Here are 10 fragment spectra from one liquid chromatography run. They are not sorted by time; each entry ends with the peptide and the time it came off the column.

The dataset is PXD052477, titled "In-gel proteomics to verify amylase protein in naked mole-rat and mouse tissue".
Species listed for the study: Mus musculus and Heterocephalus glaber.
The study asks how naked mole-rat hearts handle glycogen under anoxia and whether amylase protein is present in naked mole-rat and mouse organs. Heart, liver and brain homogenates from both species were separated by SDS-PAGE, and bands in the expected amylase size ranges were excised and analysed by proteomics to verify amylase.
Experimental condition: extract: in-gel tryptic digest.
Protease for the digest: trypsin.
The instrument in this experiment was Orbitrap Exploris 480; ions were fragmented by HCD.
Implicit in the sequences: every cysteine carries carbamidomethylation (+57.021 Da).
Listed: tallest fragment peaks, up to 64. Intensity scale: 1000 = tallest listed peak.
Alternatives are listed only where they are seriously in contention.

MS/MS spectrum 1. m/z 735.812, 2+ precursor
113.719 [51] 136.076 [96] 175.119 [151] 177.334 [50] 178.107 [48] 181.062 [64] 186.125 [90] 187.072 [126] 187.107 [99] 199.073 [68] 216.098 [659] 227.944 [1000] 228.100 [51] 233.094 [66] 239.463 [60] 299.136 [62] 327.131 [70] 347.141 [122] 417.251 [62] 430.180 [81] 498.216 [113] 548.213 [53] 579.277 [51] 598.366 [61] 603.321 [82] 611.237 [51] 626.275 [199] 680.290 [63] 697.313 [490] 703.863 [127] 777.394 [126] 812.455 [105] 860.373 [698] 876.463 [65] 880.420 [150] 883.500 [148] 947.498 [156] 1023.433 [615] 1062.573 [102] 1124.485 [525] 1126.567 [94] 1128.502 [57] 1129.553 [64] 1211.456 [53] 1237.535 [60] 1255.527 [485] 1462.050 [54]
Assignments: 175.119 is y1 +R | 498.216 is y3 +CY | 626.275 is y4 +Q | 697.313 is y5 +A | 860.373 is y6 +Y | 1023.433 is y7 +Y | 1124.485 is y8 +T | 1255.527 is y9 +M | 216.098 is b2 +SQ | 347.141 is b3 +M | 680.290 is y5-NH3 | 1237.535 is y9-H2O | 199.073 is b2-NH3 | 430.180 is b4-H2O | 233.094 is int. MT | 136.076 is imm(Y)
Proposed sequence: SQMTYYAQCYR 99%
Recorded at 29.7 min

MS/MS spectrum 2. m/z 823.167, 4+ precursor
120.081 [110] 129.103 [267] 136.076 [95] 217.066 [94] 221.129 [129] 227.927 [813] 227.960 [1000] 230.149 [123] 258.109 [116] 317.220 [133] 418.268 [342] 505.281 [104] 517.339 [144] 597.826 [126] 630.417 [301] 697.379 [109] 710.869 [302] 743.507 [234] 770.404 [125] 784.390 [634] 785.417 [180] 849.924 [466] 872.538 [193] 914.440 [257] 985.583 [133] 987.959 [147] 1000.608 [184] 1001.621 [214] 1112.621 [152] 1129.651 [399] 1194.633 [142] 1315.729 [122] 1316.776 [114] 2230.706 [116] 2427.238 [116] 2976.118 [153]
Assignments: 317.220 is y3 +GIK | 418.268 is y4 +T | 517.339 is y5 +V | 630.417 is y6 +L | 743.507 is y7 +I | 872.538 is y8 +E | 1000.608 is y9 +Q | 1129.651 is y10 +E | 1315.729 is y12 +SV | 230.149 is b2 +TK | 505.281 is b4 +QF | 1194.633 is b11 | 597.826 is b11++ | 710.869 is b13++ +PE | 784.390 is b14++ +F | 849.924 is b15++ +M | 914.440 is b16++ +E | 987.959 is b17++ +M(+15.99) | 129.103 is y1-H2O | 1112.621 is y10-NH3 | 258.109 is int. EQ | 120.081 is imm(F)
Proposed sequence: TKQFAPIHAEAPEFMEM(+15.99)SVEQEILVTGIK 98%
Recorded at 48.4 min

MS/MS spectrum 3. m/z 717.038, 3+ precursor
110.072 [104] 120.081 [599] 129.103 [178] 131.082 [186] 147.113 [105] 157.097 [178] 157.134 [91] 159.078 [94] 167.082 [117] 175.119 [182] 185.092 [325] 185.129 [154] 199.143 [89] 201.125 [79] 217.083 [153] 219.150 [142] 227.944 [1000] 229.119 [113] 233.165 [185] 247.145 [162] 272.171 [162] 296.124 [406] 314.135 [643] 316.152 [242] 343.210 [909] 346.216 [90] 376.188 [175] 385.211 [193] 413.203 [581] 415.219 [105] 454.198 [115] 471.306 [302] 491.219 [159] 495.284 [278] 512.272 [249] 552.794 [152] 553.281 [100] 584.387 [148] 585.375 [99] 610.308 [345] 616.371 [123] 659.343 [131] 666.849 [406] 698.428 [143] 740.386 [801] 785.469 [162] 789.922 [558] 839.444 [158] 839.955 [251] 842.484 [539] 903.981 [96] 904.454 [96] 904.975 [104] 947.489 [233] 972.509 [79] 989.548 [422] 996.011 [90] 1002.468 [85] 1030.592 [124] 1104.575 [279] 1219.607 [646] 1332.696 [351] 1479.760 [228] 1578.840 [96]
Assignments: 175.119 is y1 +R | 343.210 is y3 +PA | 471.306 is y4 +K | 584.387 is y5 +L | 698.428 is y6 +N | 785.469 is y7 +S | 842.484 is y8 +G | 989.548 is y9 +F | 495.284 is y9++ | 1104.575 is y10 +D | 552.794 is y10++ | 1219.607 is y11 +D | 610.308 is y11++ | 1332.696 is y12 +L | 666.849 is y12++ | 1479.760 is y13 +F | 740.386 is y13++ | 1578.840 is y14 +V | 789.922 is y14++ | 839.444 is y15++ +V | 903.981 is y16++ +E | 947.489 is y17++ +S | 996.011 is y18++ +P | 159.078 is b2 +AS | 972.509 is y9-NH3 | 454.198 is b5-H2O | 131.082 is a2 | 157.097 is int. SP-CO | 167.082 is int. SP-H2O | 185.092 is int. SP | 199.143 is int. VV | 201.125 is int. EV-CO | 217.083 is int. SE | 219.150 is int. VF-CO | 229.119 is int. EV | 247.145 is int. VF | 296.124 is int. PSE-H2O | 314.135 is int. PSE | 316.152 is int. SEV | 346.216 is int. VVF | 376.188 is int. FLD | 413.203 is int. PSEV | 415.219 is int. SEVV | 512.272 is int. PSEVV | 659.343 is int. PSEVVF | 120.081 is imm(F)
Proposed sequence: ASPSEVVFLDDFGSNLKPAR 99%
Recorded at 46.7 min

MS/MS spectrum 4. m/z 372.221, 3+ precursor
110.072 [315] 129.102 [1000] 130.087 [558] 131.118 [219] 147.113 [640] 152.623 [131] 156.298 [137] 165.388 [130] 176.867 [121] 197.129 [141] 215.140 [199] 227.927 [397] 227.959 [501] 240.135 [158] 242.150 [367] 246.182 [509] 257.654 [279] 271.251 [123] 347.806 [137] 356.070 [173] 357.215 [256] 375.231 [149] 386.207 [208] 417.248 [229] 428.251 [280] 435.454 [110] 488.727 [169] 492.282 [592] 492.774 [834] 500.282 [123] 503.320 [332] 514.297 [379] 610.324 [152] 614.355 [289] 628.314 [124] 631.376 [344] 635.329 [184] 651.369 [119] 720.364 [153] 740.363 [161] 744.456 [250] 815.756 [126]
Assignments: 147.113 is y1 +K | 246.182 is y2 +V | 503.320 is y4 +KE | 631.376 is y5 +Q | 744.456 is y6 +I | 242.150 is b2 +LQ | 129.102 is y1-H2O | 130.087 is y1-NH3 | 357.215 is y3-H2O | 614.355 is y5-NH3 | 428.251 is y7-H2O++ | 492.282 is y8-H2O++ | 492.774 is y8-NH3++ | 386.207 is int. QKE
Proposed sequence: LQEIQKEVK 99%
Recorded at 18.2 min

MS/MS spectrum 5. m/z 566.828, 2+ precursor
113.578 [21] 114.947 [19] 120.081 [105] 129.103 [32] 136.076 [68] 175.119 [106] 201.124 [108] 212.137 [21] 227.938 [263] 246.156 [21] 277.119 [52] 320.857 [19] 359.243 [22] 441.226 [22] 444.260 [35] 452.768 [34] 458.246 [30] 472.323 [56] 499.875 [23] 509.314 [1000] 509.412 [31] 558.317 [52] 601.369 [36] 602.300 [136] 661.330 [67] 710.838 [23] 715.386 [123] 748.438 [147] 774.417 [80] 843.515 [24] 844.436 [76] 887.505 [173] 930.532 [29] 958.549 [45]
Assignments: 175.119 is y1 +R | 246.156 is y2 +A | 359.243 is y3 +L | 472.323 is y4 +L | 601.369 is y5 +E | 748.438 is y6 +F | 452.768 is y7++ +R | 509.314 is y8++ +I | 661.330 is b5 | 774.417 is b6 +L | 887.505 is b7 +L | 444.260 is b7++ | 958.549 is b8 +A | 201.124 is a2 | 558.317 is prec-NH3++ | 277.119 is int. FE | 120.081 is imm(F)
Proposed sequence: DIRFELLAR 99%
Recorded at 43.6 min

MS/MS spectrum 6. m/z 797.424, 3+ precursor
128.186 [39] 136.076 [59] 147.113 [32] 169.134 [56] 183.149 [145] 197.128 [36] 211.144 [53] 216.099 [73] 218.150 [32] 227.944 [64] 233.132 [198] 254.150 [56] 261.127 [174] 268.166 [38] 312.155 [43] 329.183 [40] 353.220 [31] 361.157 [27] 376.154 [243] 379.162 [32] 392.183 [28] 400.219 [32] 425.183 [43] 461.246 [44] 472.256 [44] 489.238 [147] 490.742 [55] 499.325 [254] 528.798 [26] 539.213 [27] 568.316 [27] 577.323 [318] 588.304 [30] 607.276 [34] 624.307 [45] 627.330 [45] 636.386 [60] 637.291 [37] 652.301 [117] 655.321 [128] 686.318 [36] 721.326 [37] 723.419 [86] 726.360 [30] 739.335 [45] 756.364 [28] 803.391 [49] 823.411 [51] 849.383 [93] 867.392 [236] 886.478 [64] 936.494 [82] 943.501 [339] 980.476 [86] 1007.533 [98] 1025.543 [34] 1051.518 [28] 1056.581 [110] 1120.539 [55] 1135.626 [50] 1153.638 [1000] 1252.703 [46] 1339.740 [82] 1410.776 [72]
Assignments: 147.113 is y1 +K | 218.150 is y2 +A | 499.325 is y5 +PAL | 636.386 is y6 +H | 723.419 is y7 +S | 886.478 is y8 +Y | 943.501 is y9 +G | 472.256 is y9++ | 1056.581 is y10 +I | 528.798 is y10++ | 1153.638 is y11 +P | 577.323 is y11++ | 1252.703 is y12 +V | 1339.740 is y13 +S | 1410.776 is y14 +A | 261.127 is b2 +M(+15.99)L | 376.154 is b3 +D | 489.238 is b4 +L | 652.301 is b5 +Y | 739.335 is b6 +S | 867.392 is b7 +Q | 980.476 is b8 +I | 1051.518 is b9 +A | 1135.626 is y11-H2O | 568.316 is y11-H2O++ | 197.128 is b2-CH4SO | 312.155 is b3-CH4SO | 588.304 is b5-CH4SO | 721.326 is b6-H2O | 803.391 is b7-CH4SO | 849.383 is b7-H2O | 1120.539 is b10-H2O | 233.132 is a2 | 461.246 is a4 | 624.307 is a5 | 183.149 is int. PI-CO | 211.144 is int. PI | 216.099 is int. SQ | 268.166 is int. PIG | 329.183 is int. SQI | 353.220 is int. PALA | 379.162 is int. YSQ | 392.183 is int. DLY | 400.219 is int. SQIA | 655.321 is int. PIGYSH | 136.076 is imm(Y)
Proposed sequence: M(+15.99)LDLYSQIASVPIGYSHPALAK 99%
Recorded at 47.0 min

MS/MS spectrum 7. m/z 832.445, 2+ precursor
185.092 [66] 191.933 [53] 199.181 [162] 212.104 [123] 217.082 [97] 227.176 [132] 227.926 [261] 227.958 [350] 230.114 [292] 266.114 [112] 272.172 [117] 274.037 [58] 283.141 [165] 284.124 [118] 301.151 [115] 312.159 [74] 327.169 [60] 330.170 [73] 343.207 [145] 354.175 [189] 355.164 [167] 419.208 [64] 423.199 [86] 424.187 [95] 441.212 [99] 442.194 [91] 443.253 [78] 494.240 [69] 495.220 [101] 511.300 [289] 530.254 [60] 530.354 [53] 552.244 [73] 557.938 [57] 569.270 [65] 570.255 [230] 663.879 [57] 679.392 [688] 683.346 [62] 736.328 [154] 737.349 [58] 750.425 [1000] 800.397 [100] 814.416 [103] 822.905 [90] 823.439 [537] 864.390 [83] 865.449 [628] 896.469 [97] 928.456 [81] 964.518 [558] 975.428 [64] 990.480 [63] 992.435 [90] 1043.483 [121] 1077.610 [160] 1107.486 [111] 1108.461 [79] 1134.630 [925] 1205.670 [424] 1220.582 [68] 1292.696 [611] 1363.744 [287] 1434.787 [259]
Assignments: 343.207 is y3 +PAR | 511.300 is y5 +PA | 679.392 is y7 +PA | 750.425 is y8 +A | 865.449 is y9 +D | 964.518 is y10 +V | 1077.610 is y11 +L | 1134.630 is y12 +G | 1205.670 is y13 +A | 1292.696 is y14 +S | 1363.744 is y15 +A | 1434.787 is y16 +A | 230.114 is b2 +QT | 301.151 is b3 +A | 530.254 is b6 +ASA | 212.104 is b2-H2O | 283.141 is b3-H2O | 284.124 is b3-NH3 | 354.175 is b4-H2O | 355.164 is b4-NH3 | 441.212 is b5-H2O | 442.194 is b5-NH3 | 569.270 is b7-H2O | 570.255 is b7-NH3 | 683.346 is b8-NH3 | 823.439 is prec-H2O++
Proposed sequence: QTAASAGLVDAPAPAPAR 99%
Recorded at 32.4 min

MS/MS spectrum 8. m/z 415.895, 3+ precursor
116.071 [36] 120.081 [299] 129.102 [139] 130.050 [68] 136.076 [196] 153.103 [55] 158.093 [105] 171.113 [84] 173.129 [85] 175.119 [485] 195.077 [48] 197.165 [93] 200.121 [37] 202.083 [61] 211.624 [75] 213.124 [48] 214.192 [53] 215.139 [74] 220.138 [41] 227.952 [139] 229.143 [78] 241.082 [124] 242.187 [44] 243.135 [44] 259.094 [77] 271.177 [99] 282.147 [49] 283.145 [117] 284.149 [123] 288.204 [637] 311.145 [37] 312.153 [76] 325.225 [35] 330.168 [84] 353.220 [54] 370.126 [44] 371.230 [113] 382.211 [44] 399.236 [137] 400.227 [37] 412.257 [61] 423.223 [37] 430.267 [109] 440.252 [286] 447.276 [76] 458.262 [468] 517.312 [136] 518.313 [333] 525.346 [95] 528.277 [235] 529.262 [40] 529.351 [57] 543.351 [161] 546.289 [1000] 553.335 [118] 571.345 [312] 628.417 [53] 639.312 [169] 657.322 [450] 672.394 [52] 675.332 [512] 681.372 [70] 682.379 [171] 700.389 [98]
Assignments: 175.119 is y1 +R | 288.204 is y2 +I | 546.289 is y4 +EE | 675.332 is y5 +E | 242.187 is b2 +KI | 371.230 is b3 +E | 458.262 is b4 +S | 571.345 is b5 +L | 700.389 is b6 +E | 158.093 is y1-NH3 | 271.177 is y2-NH3 | 399.236 is y3-H2O | 200.121 is y3-H2O++ | 528.277 is y4-H2O | 529.262 is y4-NH3 | 657.322 is y5-H2O | 353.220 is b3-H2O | 440.252 is b4-H2O | 553.335 is b5-H2O | 682.379 is b6-H2O | 214.192 is a2 | 430.267 is a4 | 543.351 is a5 | 672.394 is a6 | 215.139 is int. IE-CO | 241.082 is int. EE-H2O | 243.135 is int. IE | 259.094 is int. EE | 330.168 is int. IES
Proposed sequence: KIESLEEEIR 99%
Recorded at 31.0 min

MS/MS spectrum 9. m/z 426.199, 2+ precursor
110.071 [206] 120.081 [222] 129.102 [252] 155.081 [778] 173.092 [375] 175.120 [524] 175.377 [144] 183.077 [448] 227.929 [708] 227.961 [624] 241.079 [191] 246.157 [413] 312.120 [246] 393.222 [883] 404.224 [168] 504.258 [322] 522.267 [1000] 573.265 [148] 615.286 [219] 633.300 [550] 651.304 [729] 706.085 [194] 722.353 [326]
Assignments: 175.120 is y1 +R | 246.157 is y2 +A | 393.222 is y3 +F | 522.267 is y4 +E | 651.304 is y5 +E | 722.353 is y6 +A | 504.258 is y4-H2O | 633.300 is y5-H2O | 183.077 is b2-H2O | 312.120 is b3-H2O | 173.092 is a2 | 120.081 is imm(F)
Proposed sequence: EAEEFAR 99%
Recorded at 16.5 min

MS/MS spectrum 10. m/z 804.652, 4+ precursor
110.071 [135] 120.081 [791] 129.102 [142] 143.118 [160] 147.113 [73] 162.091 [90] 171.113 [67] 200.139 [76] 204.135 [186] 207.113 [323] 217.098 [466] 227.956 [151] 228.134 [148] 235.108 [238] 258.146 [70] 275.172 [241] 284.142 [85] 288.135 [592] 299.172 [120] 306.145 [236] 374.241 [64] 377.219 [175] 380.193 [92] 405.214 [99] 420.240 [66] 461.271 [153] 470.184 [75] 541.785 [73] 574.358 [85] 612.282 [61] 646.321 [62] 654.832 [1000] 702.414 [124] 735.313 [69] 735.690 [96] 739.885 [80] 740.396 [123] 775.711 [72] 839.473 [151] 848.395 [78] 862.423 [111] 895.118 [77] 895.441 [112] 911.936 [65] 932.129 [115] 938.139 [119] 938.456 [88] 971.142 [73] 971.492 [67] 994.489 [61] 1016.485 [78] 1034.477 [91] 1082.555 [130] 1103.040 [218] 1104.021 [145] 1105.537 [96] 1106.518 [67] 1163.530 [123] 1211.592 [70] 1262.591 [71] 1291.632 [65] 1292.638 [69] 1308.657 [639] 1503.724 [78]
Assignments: 147.113 is y1 +K | 204.135 is y2 +G | 275.172 is y3 +A | 374.241 is y4 +V | 461.271 is y5 +S | 574.358 is y6 +L | 702.414 is y7 +Q | 839.473 is y8 +H | 420.240 is y8++ | 1082.555 is y10 +NE | 541.785 is y10++ | 1211.592 is y11 +E | 1308.657 is y12 +P | 654.832 is y12++ | 739.885 is y14++ +GL | 911.936 is y17++ +NDD | 1103.040 is y20++ +PWV | 735.690 is y20+++ | 1292.638 is y23++ +LEH | 895.118 is y24+++ +V | 994.489 is y27+++ +AVQ | 235.108 is b2 +FS | 306.145 is b3 +A | 405.214 is b4 +V | 129.102 is y1-H2O | 258.146 is y3-NH3 | 1291.632 is y12-NH3 | 646.321 is y12-NH3++ | 217.098 is b2-H2O | 288.135 is b3-H2O | 207.113 is a2 | 377.219 is a4 | 143.118 is int. AV-CO | 171.113 is int. AV | 200.139 is int. VQ-CO | 228.134 is int. VQ | 284.142 is int. PW | 299.172 is int. AVQ | 380.193 is int. LEH | 612.282 is int. PWVND | 110.071 is imm(H) | 120.081 is imm(F)
Proposed sequence: FSAVQVLEHPWVNDDGLPENEHQLSVAGK 99%
Recorded at 46.3 min